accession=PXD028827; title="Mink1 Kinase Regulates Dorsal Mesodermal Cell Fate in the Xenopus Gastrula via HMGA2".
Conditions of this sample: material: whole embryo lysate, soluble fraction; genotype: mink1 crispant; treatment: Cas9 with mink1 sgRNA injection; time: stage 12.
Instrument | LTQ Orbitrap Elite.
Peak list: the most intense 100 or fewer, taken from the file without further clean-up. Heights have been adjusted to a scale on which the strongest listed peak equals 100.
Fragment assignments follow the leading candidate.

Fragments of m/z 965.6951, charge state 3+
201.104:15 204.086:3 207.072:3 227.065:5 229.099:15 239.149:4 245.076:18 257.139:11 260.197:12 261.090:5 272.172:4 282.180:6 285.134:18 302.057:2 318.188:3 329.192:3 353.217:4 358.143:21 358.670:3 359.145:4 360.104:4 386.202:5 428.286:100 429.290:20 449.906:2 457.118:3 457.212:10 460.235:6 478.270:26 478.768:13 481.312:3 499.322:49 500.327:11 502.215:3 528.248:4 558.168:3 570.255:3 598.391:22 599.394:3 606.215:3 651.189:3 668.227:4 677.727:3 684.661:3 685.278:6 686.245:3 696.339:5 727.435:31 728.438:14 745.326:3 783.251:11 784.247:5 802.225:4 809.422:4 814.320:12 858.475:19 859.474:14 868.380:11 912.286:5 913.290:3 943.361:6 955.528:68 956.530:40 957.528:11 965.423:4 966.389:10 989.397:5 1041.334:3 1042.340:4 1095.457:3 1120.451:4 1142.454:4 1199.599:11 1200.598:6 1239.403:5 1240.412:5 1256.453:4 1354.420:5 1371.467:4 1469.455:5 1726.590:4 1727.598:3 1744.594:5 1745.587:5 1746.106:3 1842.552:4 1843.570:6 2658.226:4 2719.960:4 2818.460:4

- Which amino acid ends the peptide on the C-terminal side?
  Lysine, K.

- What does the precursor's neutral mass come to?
  The value is 2894.063 Da, the product of (m/z − 1.00728) and 3.

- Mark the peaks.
  260.197 (y(2)) | 428.286 (y(4)) | 499.322 (y(5)) | 598.391 (y(6)) | 727.435 (y(7)) | 858.475 (y(8)) | 955.528 (y(9)) | 478.270 (y(9)++) | 1199.599 (y(11)) | 386.202 (b(3)) | 668.227 (b(5)) | 783.251 (b(6)) | 912.286 (b(7)) | 1041.334 (b(8)) | 239.149 (b(2)-H2O) | 570.255 (b(5)-H3PO4) | 685.278 (b(6)-H3PO4) | 814.320 (b(7)-H3PO4) | 943.361 (b(8)-H3PO4) | 1239.403 (b(10)-H3PO4) | 1354.420 (b(11)-H3PO4) | 677.727 (b(11)-H3PO4++) | 1469.455 (b(12)-H3PO4) | 1842.552 (b(15)-H3PO4) | 201.104 (int(PM-CO)) | 227.065 (int(DE-H2O)) | 229.099 (int(PM)) | 245.076 (int(DE)) | 261.090 (int(ME)) | 282.180 (int(PAL)) | 353.217 (int(APAL)) | 358.143 (int(EPM)) | 360.104 (int(DDE)) | 457.212 (int(PMEV)) | 528.248 (int(PMEVA)) | 359.145 (int(EPM) M+1) | 429.290 (y(4) M+1) | 478.768 (y(9)++ M+1) | 500.327 (y(5) M+1) | 599.394 (y(6) M+1) | 728.438 (y(7) M+1) | 784.247 (b(6) M+1) | 859.474 (y(8) M+1) | 913.290 (b(7) M+1) | 956.530 (y(9) M+1) | 957.528 (y(9) M+2) | 1042.340 (b(8) M+1) | 1200.598 (y(11) M+1) | 1240.412 (b(10)-H3PO4 M+1) | 1843.570 (b(15)-H3PO4 M+1)

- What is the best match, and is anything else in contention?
  - KQES(ph)DDEES(ph)EDDEDEPMEVAPALK - secure